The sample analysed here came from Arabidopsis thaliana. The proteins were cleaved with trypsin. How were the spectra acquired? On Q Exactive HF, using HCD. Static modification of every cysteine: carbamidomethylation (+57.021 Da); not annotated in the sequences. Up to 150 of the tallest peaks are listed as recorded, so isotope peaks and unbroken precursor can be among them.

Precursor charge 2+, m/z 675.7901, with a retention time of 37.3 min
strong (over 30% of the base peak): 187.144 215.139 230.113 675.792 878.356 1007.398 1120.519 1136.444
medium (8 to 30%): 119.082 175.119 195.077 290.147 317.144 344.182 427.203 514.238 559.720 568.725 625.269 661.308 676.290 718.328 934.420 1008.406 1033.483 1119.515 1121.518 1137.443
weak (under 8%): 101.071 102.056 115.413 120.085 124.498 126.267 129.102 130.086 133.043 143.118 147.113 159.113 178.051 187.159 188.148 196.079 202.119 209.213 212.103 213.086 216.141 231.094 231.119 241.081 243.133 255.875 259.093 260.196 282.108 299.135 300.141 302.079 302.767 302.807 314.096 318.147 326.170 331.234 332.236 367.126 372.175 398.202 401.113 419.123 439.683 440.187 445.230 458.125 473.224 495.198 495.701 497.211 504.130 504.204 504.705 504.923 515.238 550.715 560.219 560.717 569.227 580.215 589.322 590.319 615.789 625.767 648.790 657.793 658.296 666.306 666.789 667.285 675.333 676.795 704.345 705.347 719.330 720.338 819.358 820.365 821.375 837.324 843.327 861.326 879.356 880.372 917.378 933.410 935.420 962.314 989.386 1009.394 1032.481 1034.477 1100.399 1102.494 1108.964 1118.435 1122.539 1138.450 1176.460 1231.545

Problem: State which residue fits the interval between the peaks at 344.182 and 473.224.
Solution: They sit 129.042 apart, and that matches glutamate (E) (residue mass 129.043).

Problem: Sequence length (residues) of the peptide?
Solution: 11 residues.

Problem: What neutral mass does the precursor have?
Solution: Evaluating 2 × (m/z − 1.00728) gives 1349.566 Da.

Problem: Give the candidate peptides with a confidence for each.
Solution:
- TLEECGFSHDR - 0.99

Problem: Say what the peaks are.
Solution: 175.119 y1 +R, 290.147 y2 +D, 427.203 y3 +H, 514.238 y4 +S, 661.308 y5 +F, 718.328 y6 +G, 878.356 y7 +C, 439.683 y7²⁺, 1007.398 y8 +E, 504.204 y8²⁺, 1136.444 y9 +E, 568.725 y9²⁺, 625.269 y10²⁺ +L, 215.139 b2 +TL, 344.182 b3 +E, 473.224 b4 +E, 1176.460 b10, 497.211 y4-NH3, 861.326 y7-NH3, 989.386 y8-H2O, 495.198 y8-H2O²⁺, 1118.435 y9-H2O, 559.720 y9-H2O²⁺, 326.170 b3-H2O, 187.144 a2, 445.230 a4, 666.789 parent-H2O²⁺, 675.792 parent²⁺, 241.081 internal EE-H2O, 243.133 internal LE, 259.093 internal EE, 372.175 internal LEE, 401.113 internal EEC-H2O, 419.123 internal EEC, 102.056 immonium E, 133.043 immonium C(cam), 188.148 a2 M+1, 216.141 b2 M+1, 440.187 y7²⁺ M+1, 495.701 y8-H2O²⁺ M+1, 504.705 y8²⁺ M+1, 515.238 y4 M+1, 560.219 y9-H2O²⁺ M+1, 560.717 y9-H2O²⁺ M+2, 569.227 y9²⁺ M+1, 625.767 y10²⁺ M+1, 667.285 parent-H2O²⁺ M+1, 676.290 parent²⁺ M+1, 676.795 parent²⁺ M+2, 719.330 y6 M+1, 720.338 y6 M+2, 879.356 y7 M+1, 1008.406 y8 M+1, 1137.443 y9 M+1, 1138.450 y9 M+2
Probably co-isolated: TQSVNDDEEALK (2+, m/z 674.81): 147.113 y1, 230.113 b2, 260.196 y2, 317.144 b3, 331.234 y3, 589.322 y5, 704.345 y6, 933.410 y8, 1032.481 y9, 1119.515 y10